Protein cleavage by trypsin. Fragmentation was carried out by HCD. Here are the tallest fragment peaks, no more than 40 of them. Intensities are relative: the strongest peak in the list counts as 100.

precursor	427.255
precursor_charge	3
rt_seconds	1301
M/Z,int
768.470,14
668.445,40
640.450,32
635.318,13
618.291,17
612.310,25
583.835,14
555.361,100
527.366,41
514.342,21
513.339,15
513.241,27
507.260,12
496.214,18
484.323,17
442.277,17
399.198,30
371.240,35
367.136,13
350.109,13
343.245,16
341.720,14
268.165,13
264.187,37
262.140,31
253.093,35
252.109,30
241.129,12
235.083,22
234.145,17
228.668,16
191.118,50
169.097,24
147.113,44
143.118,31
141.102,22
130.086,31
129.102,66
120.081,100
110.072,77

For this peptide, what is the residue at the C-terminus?
Lysine, symbol K.

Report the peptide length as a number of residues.
11 amino acid residues.

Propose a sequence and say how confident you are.
1. LTRIAIVNHDK (99%)

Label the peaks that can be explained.
147.11 (y1), 262.14 (y2), 399.20 (y3), 513.24 (y4), 612.31 (y5), 583.84 (y10 2+), 371.24 (b3), 484.32 (b4), 555.36 (b5), 668.45 (b6), 129.10 (y1-H2O), 130.09 (y1-NH3), 496.21 (y4-NH3), 343.25 (a3), 527.37 (a5), 640.45 (a6), 252.11 (int NH), 253.09 (int HD), 367.14 (int NHD), 442.28 (int TRIA), 110.07 (H immonium)

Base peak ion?
At m/z 555.361 the ion is b5, which denotes the first 5 residues (LTRIA), charge 1+.

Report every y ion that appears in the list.
y1, y2, y3, y4, y5 and y10.

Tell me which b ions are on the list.
b3, b4, b5 and b6.